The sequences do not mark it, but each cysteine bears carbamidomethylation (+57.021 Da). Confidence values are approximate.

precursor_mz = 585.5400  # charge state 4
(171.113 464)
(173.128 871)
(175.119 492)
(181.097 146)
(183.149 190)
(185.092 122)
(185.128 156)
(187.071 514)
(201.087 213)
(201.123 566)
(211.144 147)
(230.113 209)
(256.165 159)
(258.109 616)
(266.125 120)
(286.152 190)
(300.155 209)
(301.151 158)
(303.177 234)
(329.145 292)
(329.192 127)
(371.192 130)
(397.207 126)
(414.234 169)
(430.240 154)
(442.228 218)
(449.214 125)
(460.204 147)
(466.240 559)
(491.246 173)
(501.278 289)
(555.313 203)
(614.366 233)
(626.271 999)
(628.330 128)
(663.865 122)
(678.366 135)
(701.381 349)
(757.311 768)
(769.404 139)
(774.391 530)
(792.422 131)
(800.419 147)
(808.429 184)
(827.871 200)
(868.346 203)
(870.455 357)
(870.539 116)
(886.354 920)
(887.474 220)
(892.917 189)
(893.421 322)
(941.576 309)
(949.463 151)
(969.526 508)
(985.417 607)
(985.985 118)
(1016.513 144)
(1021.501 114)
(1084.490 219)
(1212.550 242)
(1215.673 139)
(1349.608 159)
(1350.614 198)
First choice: LGEAALLQGHHQVVEMCYQR (confidence 99%)
Mods: only the fixed ones | Formula: C100H159N31O30S2 | Calculated mass: 2338.1311 Da | Error: -0.1 ppm | Explained intensity: 59% | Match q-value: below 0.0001 | Protein: Coatomer subunit alpha (copa, A0A8C4DT67) | Protein's organism: Dicentrarchus labrax | Order not fixed by the main ion series: L1-G2, L7-H10
Peak assignments: 171.113 = b2, 175.119 = y1, 185.128 = int AL, 187.071 = int GE, 201.087 = int EA, 256.165 = int AAL, 258.109 = int GEA, 266.125 = int HQ, 286.152 = y2-NH3, 300.155 = b3, 303.177 = y2, 329.145 = int GEAA, 371.192 = b4, 414.234 = a5, 442.228 = b5, 449.214 = y3-NH3, 460.204 = int QGHH, 466.240 = y3, 555.313 = b6, 626.271 = y4, 628.330 = b12^2, 757.311 = y5, 827.871 = y13-NH3^2, 868.346 = y6-H2O, 886.354 = y6, 892.917 = y14^2, 893.421 = y14^2 isotope, 949.463 = y15^2, 985.417 = y7, 1084.490 = y8, 1212.550 = y9, 1349.608 = y10, 1350.614 = y10 isotope

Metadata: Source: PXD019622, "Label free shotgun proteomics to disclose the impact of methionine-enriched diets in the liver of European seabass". Species sampled: Dicentrarchus labrax. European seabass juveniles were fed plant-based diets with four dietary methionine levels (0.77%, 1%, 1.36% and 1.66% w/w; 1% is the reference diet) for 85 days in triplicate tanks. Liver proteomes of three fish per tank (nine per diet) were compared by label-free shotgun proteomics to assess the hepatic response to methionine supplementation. Conditions of this sample: material: liver; time: 85 days of feeding. Proteins were digested with trypsin. Which instrument? Q Exactive.